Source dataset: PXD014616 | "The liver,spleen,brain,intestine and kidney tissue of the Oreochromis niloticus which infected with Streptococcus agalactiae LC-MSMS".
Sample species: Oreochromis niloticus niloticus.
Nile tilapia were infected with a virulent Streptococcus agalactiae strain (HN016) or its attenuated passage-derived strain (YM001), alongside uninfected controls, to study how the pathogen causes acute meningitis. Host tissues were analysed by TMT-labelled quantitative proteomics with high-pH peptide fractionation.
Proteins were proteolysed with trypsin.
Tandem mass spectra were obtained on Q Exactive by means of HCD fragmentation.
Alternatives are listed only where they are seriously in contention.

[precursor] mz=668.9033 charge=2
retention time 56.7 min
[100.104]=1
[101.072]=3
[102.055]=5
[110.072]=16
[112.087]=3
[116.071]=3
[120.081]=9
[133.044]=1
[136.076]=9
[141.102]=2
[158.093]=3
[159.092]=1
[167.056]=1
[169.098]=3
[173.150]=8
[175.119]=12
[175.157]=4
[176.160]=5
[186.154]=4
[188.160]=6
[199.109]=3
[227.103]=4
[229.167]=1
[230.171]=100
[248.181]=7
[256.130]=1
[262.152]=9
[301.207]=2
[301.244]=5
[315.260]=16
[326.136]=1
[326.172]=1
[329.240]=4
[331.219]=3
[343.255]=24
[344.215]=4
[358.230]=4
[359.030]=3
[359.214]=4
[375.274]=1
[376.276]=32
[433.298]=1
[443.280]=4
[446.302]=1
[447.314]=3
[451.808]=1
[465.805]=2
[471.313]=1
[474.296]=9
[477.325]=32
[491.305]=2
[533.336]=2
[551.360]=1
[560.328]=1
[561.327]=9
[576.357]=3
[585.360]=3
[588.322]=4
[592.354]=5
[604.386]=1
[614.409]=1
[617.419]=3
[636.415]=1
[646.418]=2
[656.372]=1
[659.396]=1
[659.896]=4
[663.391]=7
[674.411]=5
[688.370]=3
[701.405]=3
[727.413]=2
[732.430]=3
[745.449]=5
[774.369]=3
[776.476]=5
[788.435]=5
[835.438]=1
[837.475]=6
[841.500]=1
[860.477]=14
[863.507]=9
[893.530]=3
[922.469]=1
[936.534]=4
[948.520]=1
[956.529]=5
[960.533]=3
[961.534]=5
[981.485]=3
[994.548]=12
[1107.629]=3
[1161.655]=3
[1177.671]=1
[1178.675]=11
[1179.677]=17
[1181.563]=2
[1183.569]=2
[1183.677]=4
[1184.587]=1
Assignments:
376.276  y1+ +K(tmt)
477.325  y2+ +T
592.354  y3+ +D
663.391  y4+ +A
776.476  y5+ +L
863.507  y6+ +S
994.548  y7+ +M
343.255  b1+ +(tmt)-I
474.296  b2+ +M
561.327  b3+ +S
674.411  b4+ +L
745.449  b5+ +A
860.477  b6+ +D
961.534  b7+ +T
315.260  a1+
446.302  a2+
533.336  a3+
646.418  a4+
659.896  parent-H2O++
230.171  intact tag
Rank 1: (tmt)-IMSLADTK(tmt), high
Theoretical neutral mass: 1335.7838 Da
Bond coverage: 7 of 7
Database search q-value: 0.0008
Neutral mass: 1335.792 Da